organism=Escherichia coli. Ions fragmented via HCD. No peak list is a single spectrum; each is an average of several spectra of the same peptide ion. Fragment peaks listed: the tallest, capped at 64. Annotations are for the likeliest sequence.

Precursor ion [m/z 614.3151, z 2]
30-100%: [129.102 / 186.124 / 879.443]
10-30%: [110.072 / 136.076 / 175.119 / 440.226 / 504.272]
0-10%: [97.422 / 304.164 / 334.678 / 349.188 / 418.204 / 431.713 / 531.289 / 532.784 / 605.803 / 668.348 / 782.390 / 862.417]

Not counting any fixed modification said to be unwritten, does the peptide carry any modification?
No.

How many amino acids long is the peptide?
The peptide is 10 residues long.

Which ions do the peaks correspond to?
y1 +R 175.119
y2 +E 304.164
y3 +N 418.204
y4 +L 531.289
y5 +H 668.348
y5^2+ 334.678
y6 +N 782.390
y7 +P 879.443
y7^2+ 440.226
y8^2+ +K 504.272
y9^2+ +G 532.784
b3 +YGK 349.188
y7-NH3 862.417
y7-NH3^2+ 431.713
precursor-NH3^2+ 605.803
int(GK) 186.124
imm H 110.072
imm Y 136.076

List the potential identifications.
YGKPNHLNER
Probability correct: 99%